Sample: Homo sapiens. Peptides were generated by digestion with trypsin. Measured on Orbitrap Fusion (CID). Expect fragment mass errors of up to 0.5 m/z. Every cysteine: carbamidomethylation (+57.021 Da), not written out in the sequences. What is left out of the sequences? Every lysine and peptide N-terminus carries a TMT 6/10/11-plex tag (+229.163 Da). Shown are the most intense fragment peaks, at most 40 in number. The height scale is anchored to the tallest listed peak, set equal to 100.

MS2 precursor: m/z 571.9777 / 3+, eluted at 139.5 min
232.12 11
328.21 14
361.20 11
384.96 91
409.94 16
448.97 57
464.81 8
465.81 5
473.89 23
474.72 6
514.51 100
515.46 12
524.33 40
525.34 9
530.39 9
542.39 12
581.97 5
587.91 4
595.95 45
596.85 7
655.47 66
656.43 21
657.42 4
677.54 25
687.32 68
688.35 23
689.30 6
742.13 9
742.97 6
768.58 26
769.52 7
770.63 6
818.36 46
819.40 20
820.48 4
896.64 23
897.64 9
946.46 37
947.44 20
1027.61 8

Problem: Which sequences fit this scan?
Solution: ALQLLQMYYEGR - 0.99

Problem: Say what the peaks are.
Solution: 232.12: y2, 328.21: b4(2+), 361.20: y3, 384.96: b5(2+), 409.94: y6(2+), 448.97: b6(2+), 464.81: y7-18(2+), 473.89: y7(2+), 514.51: b7(2+), 524.33: y4, 530.39: y8(2+), 542.39: b3, 595.95: b8(2+), 655.47: b4, 656.43: b4 isotope, 677.54: b9(2+), 687.32: y5, 688.35: y5 isotope, 742.13: b10(2+), 768.58: b5, 769.52: b5 isotope, 818.36: y6, 819.40: y6 isotope, 896.64: b6, 897.64: b6 isotope, 946.46: y7, 947.44: y7 isotope, 1027.61: b7

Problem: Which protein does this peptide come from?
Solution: RNA cytidine acetyltransferase (NAT10, Q9H0A0), residues 644 to 655.

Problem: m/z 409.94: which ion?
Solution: The annotation at m/z 409.94 is y6(2+), which stands for the last 6 residues (MYYEGR), charge 2+.

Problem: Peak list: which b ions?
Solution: b3, b4, b5, b6, b7, b8, b9 and b10.